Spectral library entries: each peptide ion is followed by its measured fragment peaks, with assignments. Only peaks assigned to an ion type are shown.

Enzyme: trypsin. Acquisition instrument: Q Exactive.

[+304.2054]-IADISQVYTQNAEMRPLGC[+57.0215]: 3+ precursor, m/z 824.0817
	[101.07,28.2] "imm. Q"
	[104.05,18.4] "imm. M"
	[133.04,11.5] "imm. C(cam)"
	[136.08,93.4] "imm. Y"
	[143.12,6.7] "int. LG-CO"
	[171.11,6.9] "int. LG"
	[179.05,17.1] "y1+"
	[183.15,16.4] "int. PL-CO"
	[186.09,8.1] "int. NA"
	[198.09,7.4] "int. SQ-H2O"
	[211.14,13.6] "int. PL"
	[216.10,20.7] "int. SQ"
	[228.13,6.9] "int. QV"
	[230.11,13.6] "int. TQ"
	[236.07,25.9] "y2+"
	[243.11,7.8] "int. QN"
	[247.11,7.1] "int. YT-H2O"
	[265.12,8.4] "int. YT"
	[305.21,24.3] "tag ion"
	[418.29,52.5] "b1+"
	[446.21,26.9] "y4+"
	[489.33,18.0] "b2+"
	[585.28,8.1] "y5-NH3+"
	[602.31,24.1] "y5+"
	[604.36,100.0] "b3+"
	[717.44,35.5] "b4+"
	[733.35,37.9] "y6+"
	[786.46,17.0] "b5-H2O+"
	[804.47,19.4] "b5+"
	[862.39,27.4] "y7+"
	[904.53,6.3] "a6+"
	[914.52,20.6] "b6-H2O+"
	[932.53,65.5] "b6+"
	[933.41,13.5] "y8+"
	[1031.61,29.7] "b7+"
	[1047.47,31.8] "y9+"
	[1158.50,9.9] "y10-NH3+"
	[1175.52,9.9] "y10+"
	[1194.64,7.2] "b8+"
	[1259.55,6.9] "y11-NH3+"
	[1276.58,20.3] "y11+"
	[1422.61,8.1] "y12-NH3+"
	[1439.63,9.9] "y12+"
Certainty: 99%